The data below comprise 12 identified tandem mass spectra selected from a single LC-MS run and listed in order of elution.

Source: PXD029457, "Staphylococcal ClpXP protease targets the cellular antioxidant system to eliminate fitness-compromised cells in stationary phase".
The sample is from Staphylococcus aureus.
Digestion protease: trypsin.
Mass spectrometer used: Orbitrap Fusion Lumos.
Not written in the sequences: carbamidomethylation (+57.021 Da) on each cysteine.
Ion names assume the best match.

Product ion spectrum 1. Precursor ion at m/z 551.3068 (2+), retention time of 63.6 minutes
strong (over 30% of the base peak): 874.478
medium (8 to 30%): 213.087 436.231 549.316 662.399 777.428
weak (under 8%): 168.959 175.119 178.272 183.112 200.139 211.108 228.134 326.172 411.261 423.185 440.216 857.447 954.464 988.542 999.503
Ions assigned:
y1: 175.119
a2: 200.139
b2-17: 211.108
internal PD: 213.087
b2: 228.134
internal PDL: 326.172
b4-17: 423.185
y4: 436.231
b4: 440.216
y5: 549.316
y6: 662.399
y7: 777.428
y8-17: 857.447
y8: 874.478
Peptide matches:
  INPDLIGGFR: 0.99

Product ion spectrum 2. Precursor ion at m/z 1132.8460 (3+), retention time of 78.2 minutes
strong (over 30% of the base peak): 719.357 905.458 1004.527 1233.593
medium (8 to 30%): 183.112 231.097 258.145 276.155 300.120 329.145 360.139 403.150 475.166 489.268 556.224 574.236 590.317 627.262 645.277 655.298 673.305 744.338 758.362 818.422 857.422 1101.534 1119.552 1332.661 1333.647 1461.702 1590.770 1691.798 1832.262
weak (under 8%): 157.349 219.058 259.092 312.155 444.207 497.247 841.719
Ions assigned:
b2-18: 183.112
internal TE: 231.097
y2-18: 258.145
internal EE: 259.092
y2: 276.155
b3-18: 312.155
internal VND: 329.145
internal TEE: 360.139
internal VETN: 444.207
internal TEED: 475.166
y4: 489.268
b5-18: 556.224
b5: 574.236
y5: 590.317
b6-18: 655.298
b6: 673.305
y6: 719.357
b7: 744.338
y7: 818.422
b8: 857.422
y8: 905.458
y9: 1004.527
y10-18: 1101.534
y10: 1119.552
y11: 1233.593
y12: 1332.661
y13: 1461.702
y14: 1590.770
y15: 1691.798
Peptide matches:
  VTEEDVALEDADTTESTEEVNDVSVETNVEK: 0.99

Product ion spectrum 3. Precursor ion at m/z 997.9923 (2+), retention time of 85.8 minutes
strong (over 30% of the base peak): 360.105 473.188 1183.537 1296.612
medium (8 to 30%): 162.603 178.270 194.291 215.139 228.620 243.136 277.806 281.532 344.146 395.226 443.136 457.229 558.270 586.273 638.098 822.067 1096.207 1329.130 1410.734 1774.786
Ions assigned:
a2: 215.139
b2: 243.136
internal DDI: 344.146
internal EDD: 360.105
y3: 395.226
internal DDIL: 457.229
b4: 473.188
b5: 586.273
y10: 1183.537
y11: 1296.612
Peptide matches:
  IEDDILITENGCQVFTK: 0.90

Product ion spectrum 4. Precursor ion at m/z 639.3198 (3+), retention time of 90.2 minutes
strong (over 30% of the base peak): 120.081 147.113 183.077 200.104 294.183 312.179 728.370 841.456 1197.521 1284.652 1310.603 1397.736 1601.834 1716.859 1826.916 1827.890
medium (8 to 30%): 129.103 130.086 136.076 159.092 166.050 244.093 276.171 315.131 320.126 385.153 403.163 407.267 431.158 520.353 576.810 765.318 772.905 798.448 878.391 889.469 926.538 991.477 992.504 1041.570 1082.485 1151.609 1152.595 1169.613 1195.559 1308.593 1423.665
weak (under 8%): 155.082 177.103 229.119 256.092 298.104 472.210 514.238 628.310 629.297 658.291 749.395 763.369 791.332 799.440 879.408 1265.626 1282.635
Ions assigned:
immonium F: 120.081
y1-18: 129.103
y1-17: 130.086
immonium Y: 136.076
y1: 147.113
b2-17: 183.077
b2: 200.104
internal LD: 229.119
internal QD: 244.093
y2-18: 276.171
y2: 294.183
b3-17: 298.104
b3: 315.131
internal DGF: 320.126
y3: 407.267
y4: 520.353
y12^2: 772.905
y6: 798.448
y7: 926.538
y8: 1041.570
y9-18: 1151.609
y9-17: 1152.595
y10: 1284.652
y11: 1397.736
y13: 1601.834
y14: 1716.859
y15-18: 1826.916
y15-17: 1827.890
Peptide matches:
  AQDGFLDQDKYDIIFK: 0.99

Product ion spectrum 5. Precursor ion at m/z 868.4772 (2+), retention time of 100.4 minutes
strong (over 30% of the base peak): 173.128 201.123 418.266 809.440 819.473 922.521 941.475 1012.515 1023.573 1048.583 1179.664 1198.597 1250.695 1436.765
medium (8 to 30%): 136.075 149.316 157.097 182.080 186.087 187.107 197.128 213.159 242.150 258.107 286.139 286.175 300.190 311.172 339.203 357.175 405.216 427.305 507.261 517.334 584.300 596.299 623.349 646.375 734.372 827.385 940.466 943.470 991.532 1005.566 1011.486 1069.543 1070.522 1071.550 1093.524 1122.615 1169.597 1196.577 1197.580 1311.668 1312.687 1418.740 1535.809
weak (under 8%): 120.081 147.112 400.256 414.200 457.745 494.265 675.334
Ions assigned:
immonium Y: 136.075
y1: 147.112
internal VG: 157.097
a2: 173.128
b2: 201.123
internal IV: 213.159
internal GEA: 258.107
internal VGE: 286.139
b3: 300.190
b4-18: 339.203
internal VGEA: 357.175
y4-18: 400.256
y4: 418.266
y5: 517.334
b7-18: 596.299
y6: 646.375
y7: 809.440
y8: 922.521
y9-18: 1005.566
y9: 1023.573
y11: 1179.664
y12: 1250.695
y14-18: 1418.740
y14: 1436.765
y15: 1535.809
Peptide matches:
  SIVGEAGVTLYEVGTIK: 0.99

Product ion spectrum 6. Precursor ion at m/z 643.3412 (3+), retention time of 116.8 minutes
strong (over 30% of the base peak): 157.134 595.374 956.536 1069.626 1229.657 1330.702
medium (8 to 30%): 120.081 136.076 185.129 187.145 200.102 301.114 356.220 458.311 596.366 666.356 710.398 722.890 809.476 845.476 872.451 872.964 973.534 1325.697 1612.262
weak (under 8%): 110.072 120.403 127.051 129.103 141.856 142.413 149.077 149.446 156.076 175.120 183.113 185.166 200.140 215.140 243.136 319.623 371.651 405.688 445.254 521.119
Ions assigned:
immonium H: 110.072
immonium F: 120.081
a2: 157.134
y1: 175.120
b2: 185.129
internal LT-28: 187.145
internal LT: 215.140
internal GDQ: 301.114
y4: 458.311
y5: 595.374
y6: 710.398
y7: 809.476
y15^2: 872.451
y8: 956.536
y9: 1069.626
y10: 1229.657
y11: 1330.702
Peptide matches:
  AIGDQLTCIFVDHGLLR: 0.99

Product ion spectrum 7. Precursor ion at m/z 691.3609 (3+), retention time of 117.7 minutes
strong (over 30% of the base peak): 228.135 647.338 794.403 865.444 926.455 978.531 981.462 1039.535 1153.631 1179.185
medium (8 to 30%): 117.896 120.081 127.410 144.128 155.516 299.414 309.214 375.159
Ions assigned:
immonium F: 120.081
y6: 647.338
y7: 794.403
y8: 865.444
y9: 978.531
b9: 981.462
Peptide matches:
  QINPLDNEGLLAFGSDLQK: 0.90

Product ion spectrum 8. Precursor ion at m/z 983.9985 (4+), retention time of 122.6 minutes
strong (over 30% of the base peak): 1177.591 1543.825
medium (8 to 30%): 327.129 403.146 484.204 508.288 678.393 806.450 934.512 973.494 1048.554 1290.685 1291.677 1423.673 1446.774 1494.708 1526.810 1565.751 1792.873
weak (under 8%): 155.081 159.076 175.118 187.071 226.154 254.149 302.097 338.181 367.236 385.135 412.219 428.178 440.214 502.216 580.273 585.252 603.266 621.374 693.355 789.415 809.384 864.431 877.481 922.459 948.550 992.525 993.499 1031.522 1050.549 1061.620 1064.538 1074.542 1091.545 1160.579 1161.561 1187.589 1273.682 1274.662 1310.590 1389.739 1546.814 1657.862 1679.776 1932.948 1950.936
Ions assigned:
internal PG: 155.081
a2: 159.076
y1: 175.118
b2: 187.071
internal PGV: 254.149
b3: 302.097
internal PND: 327.129
y2: 338.181
internal LPGV: 367.236
b4-18: 385.135
b4: 403.146
internal TPND: 428.178
internal PNDL: 440.214
b5-18: 484.204
b5: 502.216
y4: 508.288
b6-18: 585.252
b6: 603.266
y5: 621.374
y6: 678.393
y7-17: 789.415
y7: 806.450
y8: 877.481
y9: 934.512
y10-17: 1031.522
y10: 1048.554
y11-17: 1160.579
y11: 1177.591
y12: 1290.685
y12 M+1: 1291.677
b13: 1310.590
y13: 1389.739
b14: 1423.673
y14: 1446.774
b15: 1494.708
y15-17: 1526.810
y15: 1543.825
b16: 1565.751
b17: 1679.776
b18: 1792.873
b20-18: 1932.948
b20: 1950.936
Peptide matches:
  DADTVTVDGVHAELAANIGTPNDLPGVIENGAQGIGLYR: 0.99

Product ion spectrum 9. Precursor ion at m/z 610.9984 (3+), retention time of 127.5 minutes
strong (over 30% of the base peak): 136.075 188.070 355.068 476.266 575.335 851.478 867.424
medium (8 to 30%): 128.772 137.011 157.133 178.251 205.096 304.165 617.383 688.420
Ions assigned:
immonium Y: 136.075
a2: 157.133
y4: 476.266
y5: 575.335
y6: 688.420
y7: 851.478
b8: 867.424
Peptide matches:
  AIDNPLQDIYLVGLMR: 0.90

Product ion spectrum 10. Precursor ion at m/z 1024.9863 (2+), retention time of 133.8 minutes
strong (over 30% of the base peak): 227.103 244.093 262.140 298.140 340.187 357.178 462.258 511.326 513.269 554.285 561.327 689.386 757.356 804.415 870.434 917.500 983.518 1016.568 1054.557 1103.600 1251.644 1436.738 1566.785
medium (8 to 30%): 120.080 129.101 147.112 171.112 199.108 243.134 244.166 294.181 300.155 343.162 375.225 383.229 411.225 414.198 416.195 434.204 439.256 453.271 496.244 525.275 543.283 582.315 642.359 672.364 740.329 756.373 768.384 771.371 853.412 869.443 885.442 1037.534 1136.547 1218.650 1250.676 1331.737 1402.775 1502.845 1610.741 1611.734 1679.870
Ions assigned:
immonium F: 120.080
y1-18: 129.101
y1: 147.112
y2: 294.181
b4: 439.256
b5: 554.285
y14-18^2: 853.412
y7: 885.442
y9: 1136.547
y13: 1610.741
y13 M+1: 1611.734
Peptide matches:
  [Gln->pyro-Glu]-QTLIDMIDNHEFDSLFK: 0.90
Looks chimeric with: AVENVNEIIAPEIIEGEFSVLDQVSIDK, 3+, precursor 1024.20. Ions: b2 171.112, y2 262.140, b3 300.155, y3 375.225, b4 414.198, y4 462.258, b5 513.269, y5 561.327, y6 689.386, y7 804.415, b8 869.443, y8 917.500, y9 1016.568, y10 1103.600, y11 1250.676, y13 1436.738

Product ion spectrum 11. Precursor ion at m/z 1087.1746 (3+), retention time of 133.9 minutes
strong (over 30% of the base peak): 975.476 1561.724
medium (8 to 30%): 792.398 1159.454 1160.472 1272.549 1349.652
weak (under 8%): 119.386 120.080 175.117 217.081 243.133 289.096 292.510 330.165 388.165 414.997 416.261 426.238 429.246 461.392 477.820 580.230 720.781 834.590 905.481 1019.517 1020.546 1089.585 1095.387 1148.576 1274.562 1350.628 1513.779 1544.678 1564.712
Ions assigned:
immonium F: 120.080
y1: 175.117
internal ES: 217.081
internal EL: 243.133
y3: 416.261
y6: 792.398
y7: 905.481
y8: 1019.517
y9: 1148.576
b9: 1159.454
b10: 1272.549
y11: 1349.652
y13-17: 1544.678
y13: 1561.724
Peptide matches:
  YPESYNFEELIEAIPDNSENIFNDIQR: 0.90

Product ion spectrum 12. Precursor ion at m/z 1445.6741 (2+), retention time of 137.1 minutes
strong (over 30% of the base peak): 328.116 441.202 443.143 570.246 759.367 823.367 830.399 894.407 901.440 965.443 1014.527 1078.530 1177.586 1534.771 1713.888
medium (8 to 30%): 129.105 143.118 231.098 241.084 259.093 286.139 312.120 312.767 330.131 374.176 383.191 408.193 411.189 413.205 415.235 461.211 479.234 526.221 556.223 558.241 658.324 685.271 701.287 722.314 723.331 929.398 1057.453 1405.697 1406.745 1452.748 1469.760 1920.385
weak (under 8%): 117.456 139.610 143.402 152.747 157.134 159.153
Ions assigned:
y1-18: 129.105
a2: 231.098
b2-18: 241.084
b2: 259.093
internal AVD: 286.139
b3-18: 312.120
internal DPD: 328.116
b3: 330.131
internal IEM: 374.176
y3: 408.193
b4-18: 411.189
y4-64: 415.235
internal PDDI: 441.202
internal DPDD: 443.143
y4: 479.234
b5-18: 526.221
internal PDDIE: 570.246
y6-64: 658.324
internal PDDIEM: 701.287
y6: 722.314
y7-64: 759.367
y7: 823.367
y8-64: 830.399
y8: 894.407
y9-64: 901.440
y9: 965.443
y10-64: 1014.527
y10: 1078.530
y11: 1177.586
y13: 1405.697
y14-64: 1469.760
y16-64: 1713.888
Peptide matches:
  EEAVDPDDIEMLQDLVLAATNEAM[Oxidation]NK: 0.90